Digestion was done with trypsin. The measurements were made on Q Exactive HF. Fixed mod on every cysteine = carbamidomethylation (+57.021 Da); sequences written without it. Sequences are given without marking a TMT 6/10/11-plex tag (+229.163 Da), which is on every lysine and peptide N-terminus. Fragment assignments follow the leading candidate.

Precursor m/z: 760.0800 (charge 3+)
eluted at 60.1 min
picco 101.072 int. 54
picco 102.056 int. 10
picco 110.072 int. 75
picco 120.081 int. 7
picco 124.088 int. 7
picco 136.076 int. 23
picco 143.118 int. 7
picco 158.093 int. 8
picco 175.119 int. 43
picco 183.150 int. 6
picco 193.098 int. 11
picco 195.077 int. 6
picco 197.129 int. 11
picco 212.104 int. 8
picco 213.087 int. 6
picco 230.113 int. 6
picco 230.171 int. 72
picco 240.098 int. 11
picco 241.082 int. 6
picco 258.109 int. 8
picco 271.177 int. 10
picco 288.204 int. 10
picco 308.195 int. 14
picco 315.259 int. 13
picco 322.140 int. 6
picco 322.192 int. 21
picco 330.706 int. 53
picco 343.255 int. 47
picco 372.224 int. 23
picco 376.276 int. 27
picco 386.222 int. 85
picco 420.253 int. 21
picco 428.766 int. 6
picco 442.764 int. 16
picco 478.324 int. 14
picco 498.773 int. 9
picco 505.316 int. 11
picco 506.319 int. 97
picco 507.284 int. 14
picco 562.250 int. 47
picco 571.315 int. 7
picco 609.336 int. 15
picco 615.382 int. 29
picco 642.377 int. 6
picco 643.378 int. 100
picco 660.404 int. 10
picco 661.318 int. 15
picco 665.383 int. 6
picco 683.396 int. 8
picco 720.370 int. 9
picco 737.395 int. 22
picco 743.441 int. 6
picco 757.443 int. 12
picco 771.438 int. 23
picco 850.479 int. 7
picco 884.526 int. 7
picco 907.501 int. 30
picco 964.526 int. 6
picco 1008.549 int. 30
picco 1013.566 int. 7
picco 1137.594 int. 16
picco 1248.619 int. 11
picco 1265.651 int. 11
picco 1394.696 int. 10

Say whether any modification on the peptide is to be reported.
No, none to report.

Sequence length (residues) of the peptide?
17 residues in total.

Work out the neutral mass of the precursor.
A neutral mass of 2277.218 Da follows from (m/z − 1.00728) × 3.

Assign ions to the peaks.
101.072 [imm. Q]; 102.056 [imm. E]; 110.072 [imm. H]; 136.076 [imm. Y]; 158.093 [y1-NH3]; 175.119 [y1]; 212.104 [int QT-H2O]; 230.113 [int QT]; 230.171 [intact tag]; 240.098 [int EQ-H2O]; 258.109 [int EQ]; 271.177 [y2-NH3]; 288.204 [y2]; 315.259 [a1]; 322.140 [int TGY]; 322.192 [b3²⁺]; 343.255 [b1]; 386.222 [b4²⁺]; 442.764 [b5²⁺]; 478.324 [a2]; 498.773 [b6-NH3²⁺]; 506.319 [b2]; 507.284 [b6²⁺]; 571.315 [b7²⁺]; 609.336 [y5]; 615.382 [a3]; 643.378 [b3]; 720.370 [y6-NH3]; 737.395 [y6]; 743.441 [a4]; 771.438 [b4]; 850.479 [y7]; 884.526 [b5]; 907.501 [y8]; 1008.549 [y9]; 1013.566 [b6]; 1137.594 [y10]; 1248.619 [y11-NH3]; 1265.651 [y11]; 1394.696 [y12]

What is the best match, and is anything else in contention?
LYHQLEQETGIQTGYLR
Reliability: 90%

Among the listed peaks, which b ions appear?
b1, b2, b3, b4, b5, b6 and b7.

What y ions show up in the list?
y1, y2, y5, y6, y7, y8, y9, y10, y11 and y12.

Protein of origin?
Pyruvate dehydrogenase phosphatase regulatory subunit, mitochondrial (Pdpr, Q7TSQ8), residues 107 to 123.